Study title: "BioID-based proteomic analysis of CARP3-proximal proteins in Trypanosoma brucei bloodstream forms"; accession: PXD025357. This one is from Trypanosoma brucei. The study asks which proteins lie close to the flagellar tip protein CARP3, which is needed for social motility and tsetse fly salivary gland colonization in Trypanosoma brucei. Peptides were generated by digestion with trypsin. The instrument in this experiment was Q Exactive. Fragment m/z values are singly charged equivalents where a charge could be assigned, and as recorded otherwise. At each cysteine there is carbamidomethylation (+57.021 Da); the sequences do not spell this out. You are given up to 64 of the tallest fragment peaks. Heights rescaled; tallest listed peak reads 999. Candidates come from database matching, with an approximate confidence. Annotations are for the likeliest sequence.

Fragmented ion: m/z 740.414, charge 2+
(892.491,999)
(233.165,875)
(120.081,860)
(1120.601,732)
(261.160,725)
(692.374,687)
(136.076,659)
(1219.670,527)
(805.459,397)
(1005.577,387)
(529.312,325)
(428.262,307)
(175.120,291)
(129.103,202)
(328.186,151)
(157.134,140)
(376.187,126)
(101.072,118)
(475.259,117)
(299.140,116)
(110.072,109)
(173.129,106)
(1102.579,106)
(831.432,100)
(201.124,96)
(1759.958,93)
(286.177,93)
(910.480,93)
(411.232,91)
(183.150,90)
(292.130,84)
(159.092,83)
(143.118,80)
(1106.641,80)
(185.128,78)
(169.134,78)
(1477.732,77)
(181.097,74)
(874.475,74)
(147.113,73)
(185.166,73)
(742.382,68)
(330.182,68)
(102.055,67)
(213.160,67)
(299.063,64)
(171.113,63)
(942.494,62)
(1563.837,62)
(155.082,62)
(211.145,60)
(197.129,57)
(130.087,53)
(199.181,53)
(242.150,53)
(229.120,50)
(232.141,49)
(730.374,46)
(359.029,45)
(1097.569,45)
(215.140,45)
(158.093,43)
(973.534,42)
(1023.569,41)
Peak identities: 175.120 -> y_1 | 232.141 -> y_2 | 428.262 -> y_4 | 529.312 -> y_5 | 692.374 -> y_6 | 805.459 -> y_7 | 892.491 -> y_8 | 1005.577 -> y_9 | 1120.601 -> y_10 | 1219.670 -> y_11 | 261.160 -> b_2 | 475.259 -> b_4 | 158.093 -> y_1-17 | 411.232 -> y_4-17 | 874.475 -> y_8-18 | 233.165 -> a_2 | 169.134 -> int. PV-28 | 173.129 -> int. LS-28 | 185.166 -> int. LV-28 | 197.129 -> int. PV | 201.124 -> int. LS | 213.160 -> int. LV | 229.120 -> int. DL | 328.186 -> int. LVD | 120.081 -> F immonium | 136.076 -> Y immonium
First choice: FLVDLSLYTPVGR
Reliability: 0.99
Modifications: none; Molecular formula: C70H110N16O19; Calculated mass: 1478.8133 Da; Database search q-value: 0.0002; From protein: Uncharacterized protein (Tb09.211.4630, Q38D45); Protein positions: 292-304; Order not fixed by the main ion series: F1-L2, P10-V11